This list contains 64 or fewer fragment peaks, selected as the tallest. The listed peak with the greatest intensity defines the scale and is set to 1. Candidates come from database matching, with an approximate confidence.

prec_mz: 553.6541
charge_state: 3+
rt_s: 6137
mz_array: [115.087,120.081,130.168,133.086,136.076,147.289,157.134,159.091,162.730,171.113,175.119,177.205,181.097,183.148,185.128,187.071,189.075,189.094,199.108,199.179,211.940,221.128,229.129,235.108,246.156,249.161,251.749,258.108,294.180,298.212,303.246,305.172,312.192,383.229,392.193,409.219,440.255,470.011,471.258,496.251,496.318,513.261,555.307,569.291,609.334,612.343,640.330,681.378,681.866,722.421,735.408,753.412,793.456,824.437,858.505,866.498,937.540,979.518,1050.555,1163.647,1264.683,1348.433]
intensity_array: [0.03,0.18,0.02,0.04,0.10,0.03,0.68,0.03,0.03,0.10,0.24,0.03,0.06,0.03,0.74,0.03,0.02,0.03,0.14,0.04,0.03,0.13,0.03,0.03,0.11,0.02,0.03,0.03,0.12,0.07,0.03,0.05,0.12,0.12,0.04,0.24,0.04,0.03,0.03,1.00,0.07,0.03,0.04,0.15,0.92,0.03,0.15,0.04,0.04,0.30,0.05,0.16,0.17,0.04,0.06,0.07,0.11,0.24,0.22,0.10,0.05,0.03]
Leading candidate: AILPTLAGEALLSYAR
Estimated confidence: confident
Mods: none
Chemical formula: C76H127N19O22
Matched intensity: 82%
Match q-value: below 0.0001
Protein's organism: Paracoccus denitrificans
Observed mass: 1657.940 Da
Ions assigned: 175.119 is y_1 +R, 246.156 is y_2 +A, 409.219 is y_3 +Y, 496.251 is y_4 +S, 609.334 is y_5 +L, 305.172 is y_5++, 722.421 is y_6 +L, 793.456 is y_7 +A, 979.518 is y_9 +GE, 1050.555 is y_10 +A, 1163.647 is y_11 +L, 1264.683 is y_12 +T, 681.378 is y_13++ +P, 185.128 is b_2 +AI, 298.212 is b_3 +L, 496.318 is b_5 +PT, 866.498 is b_9, 937.540 is b_10 +A, 229.129 is y_2-NH3, 392.193 is y_3-NH3, 157.134 is a_2, 171.113 is int PT-CO, 181.097 is int PT-H2O, 187.071 is int GE, 199.108 is int PT, 235.108 is int YA, 258.108 is int AGE, 294.180 is int LPT-H2O, 312.192 is int LPT, 383.229 is int PTLA, 569.291 is int PTLAGE, 136.076 is immonium Y

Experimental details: The sample was taken from Paracoccus denitrificans SD1. Sample details: material: cells. The proteins were cleaved with trypsin. How were the spectra acquired? On Orbitrap Exploris 480, using HCD.